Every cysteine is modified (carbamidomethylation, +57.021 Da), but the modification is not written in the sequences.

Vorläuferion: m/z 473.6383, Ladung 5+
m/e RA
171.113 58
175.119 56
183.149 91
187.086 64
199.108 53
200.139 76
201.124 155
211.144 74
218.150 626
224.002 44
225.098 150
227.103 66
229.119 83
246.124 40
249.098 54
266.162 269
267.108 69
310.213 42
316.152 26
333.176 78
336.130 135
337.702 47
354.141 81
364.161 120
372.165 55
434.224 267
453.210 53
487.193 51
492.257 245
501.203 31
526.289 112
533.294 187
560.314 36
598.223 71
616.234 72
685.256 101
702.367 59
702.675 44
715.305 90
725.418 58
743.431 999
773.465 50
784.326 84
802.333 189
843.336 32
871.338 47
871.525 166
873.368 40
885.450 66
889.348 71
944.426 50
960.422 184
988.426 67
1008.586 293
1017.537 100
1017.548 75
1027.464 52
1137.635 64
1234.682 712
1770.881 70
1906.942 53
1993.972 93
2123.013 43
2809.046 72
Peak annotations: 218.150 = y(2) | 333.176 = y(3) | 434.224 = y(4) | 533.294 = y(5) | 743.431 = y(7) | 871.525 = y(8) | 1008.586 = y(9) | 1137.635 = y(10) | 1234.682 = y(11) | 885.450 = y(15)^2+ | 1906.942 = y(16) | 1993.972 = y(17) | 2123.013 = y(18) | 944.426 = b(9) | 200.139 = y(2)-H2O | 201.124 = y(2)-NH3 | 316.152 = y(3)-NH3 | 725.418 = y(7)-H2O | 560.314 = y(10)-H2O^2+ | 702.367 = y(12)-NH3^2+ | 171.113 = int AV | 183.149 = int PI-CO | 199.108 = int PE-CO | 211.144 = int PI | 225.098 = int SH | 227.103 = int PE | 229.119 = int VE | 249.098 = int EH-H2O | 266.162 = int HK | 267.108 = int EH | 310.213 = int PIV | 336.130 = int ESH-H2O | 354.141 = int ESH | 364.161 = int PEH | 372.165 = int SHF | 453.210 = int VESH | 487.193 = int SHFD | 492.257 = int PEHK | 526.289 = int PIVTD
Putative peptide: AAVESHFDSWPEHKPIVTDAK, probability 99%
Chemical formula: C107H158N28O33; Theoretical neutral mass: 2363.1546 Da; Precursor error: +0.2 ppm; Bond coverage: 14 of 20; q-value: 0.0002

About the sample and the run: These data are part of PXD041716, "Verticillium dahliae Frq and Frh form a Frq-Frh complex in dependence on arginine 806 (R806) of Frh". Species of origin: Verticillium dahliae JR2. The sample: strain: JR2; material: mycelium; medium: simulated xylem medium; time: 2 days; extract: GFP pull-down eluate. Digested with trypsin. Run on Q Exactive HF. Fragment m/z values are singly charged equivalents where a charge could be assigned, and as recorded otherwise.